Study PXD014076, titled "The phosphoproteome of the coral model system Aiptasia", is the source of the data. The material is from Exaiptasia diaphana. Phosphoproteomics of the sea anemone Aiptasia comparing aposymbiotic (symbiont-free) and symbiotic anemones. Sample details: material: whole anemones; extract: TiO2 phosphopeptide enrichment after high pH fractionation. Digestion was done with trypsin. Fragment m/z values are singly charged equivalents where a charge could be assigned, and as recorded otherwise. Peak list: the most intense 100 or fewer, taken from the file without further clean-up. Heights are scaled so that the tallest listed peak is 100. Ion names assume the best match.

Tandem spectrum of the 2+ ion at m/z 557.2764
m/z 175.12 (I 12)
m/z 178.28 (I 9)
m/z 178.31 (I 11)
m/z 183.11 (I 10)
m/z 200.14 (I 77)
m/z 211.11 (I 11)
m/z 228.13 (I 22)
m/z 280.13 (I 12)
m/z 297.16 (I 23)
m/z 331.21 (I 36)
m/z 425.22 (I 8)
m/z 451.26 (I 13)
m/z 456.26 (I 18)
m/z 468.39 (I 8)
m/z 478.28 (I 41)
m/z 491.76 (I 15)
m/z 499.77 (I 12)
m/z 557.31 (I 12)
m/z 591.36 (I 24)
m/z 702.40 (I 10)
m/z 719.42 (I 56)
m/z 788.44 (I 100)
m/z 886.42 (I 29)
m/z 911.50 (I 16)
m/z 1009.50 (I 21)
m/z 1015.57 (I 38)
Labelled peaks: 175.12 [y1], 200.14 [a2], 211.11 [b2-NH3], 228.13 [b2], 297.16 [b3-H3PO4], 331.21 [y3], 451.26 [y8-H3PO4++], 478.28 [y4], 591.36 [y5], 702.40 [y6-NH3], 719.42 [y6], 788.44 [y7-H3PO4], 886.42 [y7]
Best hit: NLS[Phospho]QLFGVR 99%
PTMs: phosphorylation on S3
Molecular formula: C46H77N14O16P
Matched intensity: 71%
Cleavages seen: 6 of 8
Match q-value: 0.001
Order not fixed by the main ion series: N1-L2, G7-V8